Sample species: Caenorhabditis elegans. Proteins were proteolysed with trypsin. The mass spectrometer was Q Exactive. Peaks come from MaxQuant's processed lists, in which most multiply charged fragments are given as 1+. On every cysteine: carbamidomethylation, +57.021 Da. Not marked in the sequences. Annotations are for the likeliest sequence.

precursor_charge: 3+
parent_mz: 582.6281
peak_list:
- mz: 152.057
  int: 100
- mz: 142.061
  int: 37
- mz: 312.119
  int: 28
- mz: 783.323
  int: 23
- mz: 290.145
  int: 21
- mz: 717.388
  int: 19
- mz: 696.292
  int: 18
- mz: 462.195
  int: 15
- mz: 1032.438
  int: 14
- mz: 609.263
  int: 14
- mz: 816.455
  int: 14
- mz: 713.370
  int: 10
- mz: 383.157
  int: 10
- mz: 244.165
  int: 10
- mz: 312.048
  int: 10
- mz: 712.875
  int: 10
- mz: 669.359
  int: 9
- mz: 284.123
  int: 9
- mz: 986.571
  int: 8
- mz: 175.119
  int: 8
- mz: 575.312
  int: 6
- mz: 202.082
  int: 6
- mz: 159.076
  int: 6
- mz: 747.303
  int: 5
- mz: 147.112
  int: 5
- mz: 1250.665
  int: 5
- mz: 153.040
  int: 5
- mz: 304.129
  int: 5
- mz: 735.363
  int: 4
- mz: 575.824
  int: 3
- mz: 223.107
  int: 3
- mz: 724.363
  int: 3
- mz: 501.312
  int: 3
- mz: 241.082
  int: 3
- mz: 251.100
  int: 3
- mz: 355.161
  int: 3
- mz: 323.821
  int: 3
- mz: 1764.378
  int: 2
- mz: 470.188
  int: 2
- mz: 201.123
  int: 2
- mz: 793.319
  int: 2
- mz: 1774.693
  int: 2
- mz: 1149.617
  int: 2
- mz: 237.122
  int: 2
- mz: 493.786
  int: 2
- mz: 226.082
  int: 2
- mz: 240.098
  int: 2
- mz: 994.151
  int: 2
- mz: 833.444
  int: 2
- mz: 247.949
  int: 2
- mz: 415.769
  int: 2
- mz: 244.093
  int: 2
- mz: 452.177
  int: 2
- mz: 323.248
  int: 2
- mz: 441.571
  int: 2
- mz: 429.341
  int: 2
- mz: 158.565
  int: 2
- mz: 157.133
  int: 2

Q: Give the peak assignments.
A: 147.112 is y1+ +K; 501.312 is y4+ +RPT; 717.388 is y6+ +TD; 816.455 is y7+ +V; 986.571 is y9+ +GL; 493.786 is y9++; 1149.617 is y10+ +Y; 575.312 is y10++; 1250.665 is y11+ +T; 669.359 is y12++ +S; 712.875 is y13++ +S; 159.076 is b2+ +GT; 304.129 is b3-H2O+; 713.370 is y13++ iso1

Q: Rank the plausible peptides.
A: GTYSSTYGLVTDRPTK (98%)

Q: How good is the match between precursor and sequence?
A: The calculated value is m/z 582.6283, and the resulting error is -0.4 ppm.